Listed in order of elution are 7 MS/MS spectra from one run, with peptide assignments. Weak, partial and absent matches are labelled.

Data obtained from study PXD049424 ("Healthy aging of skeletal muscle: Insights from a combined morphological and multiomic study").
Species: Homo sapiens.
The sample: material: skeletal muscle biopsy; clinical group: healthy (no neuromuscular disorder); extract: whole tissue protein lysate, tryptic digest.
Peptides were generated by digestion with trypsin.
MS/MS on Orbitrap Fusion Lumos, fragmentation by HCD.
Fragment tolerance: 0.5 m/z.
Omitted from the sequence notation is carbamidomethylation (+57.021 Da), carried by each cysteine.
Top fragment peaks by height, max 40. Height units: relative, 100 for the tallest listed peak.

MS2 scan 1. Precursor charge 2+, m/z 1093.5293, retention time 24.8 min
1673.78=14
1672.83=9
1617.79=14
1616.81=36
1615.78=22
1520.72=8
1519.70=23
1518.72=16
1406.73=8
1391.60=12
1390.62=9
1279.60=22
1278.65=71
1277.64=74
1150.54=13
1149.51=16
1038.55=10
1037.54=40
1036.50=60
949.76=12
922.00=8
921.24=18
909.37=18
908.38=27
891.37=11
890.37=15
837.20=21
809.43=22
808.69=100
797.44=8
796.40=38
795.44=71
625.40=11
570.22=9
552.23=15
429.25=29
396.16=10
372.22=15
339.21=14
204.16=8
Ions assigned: 809.43 = y6; 908.38 = y7; 1036.50 = y8; 1149.51 = y9; 1277.64 = y10; 1518.72 = y12; 890.37 = y7-18; 891.37 = y7-18 isotope
Top hit: EHDER(cit)IKQLQVELCEMK
Certainty: long shot, 20%
Close rivals: EHDERIKQ(deam)LQVELCEMK - long shot, 15%; EHDERIKQLQ(deam)VELCEMK - long shot, 10%
These differ only in where the modification sits.

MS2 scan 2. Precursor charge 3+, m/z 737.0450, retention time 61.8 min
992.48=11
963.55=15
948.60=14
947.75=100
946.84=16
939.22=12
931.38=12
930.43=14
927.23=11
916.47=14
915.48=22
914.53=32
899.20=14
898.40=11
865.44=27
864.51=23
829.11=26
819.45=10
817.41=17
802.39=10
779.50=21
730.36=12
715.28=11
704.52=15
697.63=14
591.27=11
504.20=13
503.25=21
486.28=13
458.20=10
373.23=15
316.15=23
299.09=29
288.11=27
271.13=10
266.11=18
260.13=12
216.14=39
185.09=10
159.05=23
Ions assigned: 260.13 = y2; 373.23 = y3; 486.28 = y4; 864.51 = y7; 963.55 = y8; 899.20 = y16^2+; 947.75 = y17^2+; 316.15 = b2; 898.40 = b7-18; 288.11 = a2; 159.05 = imm(W)
Top hit: WEPPKYDGGSQ(deam)VTNYILLK
Certainty: likely, 65%
Close rivals: WEPPKYDGGSQVTNYILLK picked at isotope +1 - long shot, 15%; WEPPKYDGGSQVTN(deam)YILLK - long shot, 10%
Organism: Homo sapiens

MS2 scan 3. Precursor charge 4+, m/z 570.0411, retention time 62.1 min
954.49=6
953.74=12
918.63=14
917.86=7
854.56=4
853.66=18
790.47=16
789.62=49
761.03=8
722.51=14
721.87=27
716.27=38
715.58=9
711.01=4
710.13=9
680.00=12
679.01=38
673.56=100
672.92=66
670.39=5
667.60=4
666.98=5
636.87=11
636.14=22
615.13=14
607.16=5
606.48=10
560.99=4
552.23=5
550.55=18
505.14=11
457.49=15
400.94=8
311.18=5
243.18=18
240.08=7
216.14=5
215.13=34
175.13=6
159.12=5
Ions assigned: 175.13 = y1; 400.94 = y6^2+; 457.49 = y7^2+; 550.55 = y8^2+; 615.13 = y9^2+; 761.03 = y11^2+; 789.62 = y12^2+; 853.66 = y13^2+; 953.74 = y15^2+; 636.14 = y15^3+; 243.18 = b2; 215.13 = a2; 679.01 = y16^3+ or y10^2+; 159.12 = imm(W)
Top hit: LEQ(deam)AEKGYEEWLLNEIRR
Certainty: toss-up, 55%
Close rivals: LEQAEKGYEEWLLN(deam)EIRR - long shot, 20%; LEQAEKGYEEWLLNEIRR picked at isotope +1 - long shot, 15%

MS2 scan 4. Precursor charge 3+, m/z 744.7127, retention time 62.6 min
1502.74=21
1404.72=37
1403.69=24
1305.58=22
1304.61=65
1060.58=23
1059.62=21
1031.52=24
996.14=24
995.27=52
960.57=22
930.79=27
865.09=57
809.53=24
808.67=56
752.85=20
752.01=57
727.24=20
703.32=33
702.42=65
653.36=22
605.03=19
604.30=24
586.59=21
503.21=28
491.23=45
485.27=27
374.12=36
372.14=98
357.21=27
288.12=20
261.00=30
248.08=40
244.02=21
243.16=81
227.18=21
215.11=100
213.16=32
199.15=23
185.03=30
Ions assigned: 248.08 = y2; 491.23 = y5; 604.30 = y6; 1060.58 = y10; 1304.61 = y12; 1403.69 = y13; 702.42 = y13^2+; 1502.74 = y14; 752.01 = y14^2+; 808.67 = y15^2+; 865.09 = y16^2+; 930.79 = y17^2+; 995.27 = y18^2+; 1059.62 = y19^2+; 243.16 = b2; 372.14 = b3; 503.21 = b4; 485.27 = b4-18; 215.11 = a2; 586.59 = b10^2+ or y11-18^2+; 1305.58 = y12 isotope
Top hit: LEEMLIVVDENDKVIGADTK picked at isotope +1
Certainty: toss-up, 60%
Close rivals: LEEMLIVVDEN(deam)DKVIGADTK - long shot, 10%
The extra dalton could be deamidation or an isotope peak.

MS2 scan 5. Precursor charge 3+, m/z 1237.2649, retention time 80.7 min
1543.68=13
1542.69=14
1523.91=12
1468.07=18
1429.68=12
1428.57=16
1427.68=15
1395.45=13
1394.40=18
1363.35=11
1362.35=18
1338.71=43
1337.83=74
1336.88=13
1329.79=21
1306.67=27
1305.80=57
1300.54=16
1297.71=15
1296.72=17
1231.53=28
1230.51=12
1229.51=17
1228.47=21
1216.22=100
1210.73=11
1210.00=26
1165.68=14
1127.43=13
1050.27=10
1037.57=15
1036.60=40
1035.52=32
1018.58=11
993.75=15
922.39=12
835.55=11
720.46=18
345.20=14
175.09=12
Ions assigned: 175.09 = y1; 345.20 = y3; 720.46 = y6; 835.55 = y7; 1127.43 = y9; 1228.47 = y10; 1427.68 = y12; 1542.69 = y13; 993.75 = y17^2+; 1050.27 = y18^2+; 922.39 = b7; 1035.52 = b8; 1018.58 = b8-17; 1231.53 = b21-18^2+; 1229.51 = y10 isotope; 1543.68 = y13 isotope
Top hit: KIEFEQFLPMM(ox)QAISNNKDQATYEDFVEGLR picked at isotope +2
Certainty: long shot, 30%
Close rivals: KIEFEQFLPM(ox)MQAISNNKDQATYEDFVEGLR picked at isotope +2 - long shot, 30%; KIEFEQFLP(ox)MMQAISNNKDQATYEDFVEGLR picked at isotope +2 - long shot, 10%; KIEFEQFLPMM(ox)QAISN(deam)NKDQATYEDFVEGLR picked at isotope +1 - long shot, 10%

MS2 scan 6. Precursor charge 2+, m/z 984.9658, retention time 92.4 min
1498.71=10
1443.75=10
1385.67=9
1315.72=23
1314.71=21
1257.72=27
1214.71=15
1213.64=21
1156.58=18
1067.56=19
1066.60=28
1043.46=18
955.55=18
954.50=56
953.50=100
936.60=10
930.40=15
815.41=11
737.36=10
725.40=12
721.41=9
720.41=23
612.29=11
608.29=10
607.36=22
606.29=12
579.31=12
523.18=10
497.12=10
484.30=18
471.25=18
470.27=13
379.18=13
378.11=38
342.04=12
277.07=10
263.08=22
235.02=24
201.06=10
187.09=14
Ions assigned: 484.30 = y4; 612.29 = y5; 725.40 = y6; 953.50 = y8; 1066.60 = y9; 1213.64 = y10; 607.36 = y10^2+; 1314.71 = y11; 1443.75 = y12; 263.08 = b2; 378.11 = b3; 737.36 = b6-18; 235.02 = a2; 497.12 = a4; 379.18 = b3 isotope; 954.50 = y8 isotope; 1067.56 = y9 isotope; 1214.71 = y10 isotope
Top hit: MMDFETFLPMLQHISK picked at isotope +1
Certainty: likely, 75%

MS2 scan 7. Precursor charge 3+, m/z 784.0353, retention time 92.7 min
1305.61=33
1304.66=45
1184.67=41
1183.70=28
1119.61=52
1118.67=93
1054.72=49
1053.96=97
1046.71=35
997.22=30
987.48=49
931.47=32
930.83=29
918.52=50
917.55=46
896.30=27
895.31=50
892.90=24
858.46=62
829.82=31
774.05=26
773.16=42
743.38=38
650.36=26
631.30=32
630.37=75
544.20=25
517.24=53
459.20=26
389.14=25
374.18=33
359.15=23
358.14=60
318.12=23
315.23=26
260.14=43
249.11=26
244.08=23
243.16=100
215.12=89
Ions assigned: 260.14 = y2; 389.14 = y3; 517.24 = y4; 630.37 = y5; 743.38 = y6; 858.46 = y7; 987.48 = y8; 1118.67 = y9; 1304.66 = y11; 243.16 = b2; 459.20 = b4; 918.52 = b8; 917.55 = b16^2+; 215.12 = a2; 631.30 = y5 isotope; 1119.61 = y9 isotope; 1305.61 = y11 isotope
Top hit: LETDISQMQGEMEDILQEAR(me)
Certainty: toss-up, 50%
Close rivals: LETDISQMQGEMEDILQE(me)AR - toss-up, 40%
These differ only in where the modification sits.
Organism: Homo sapiens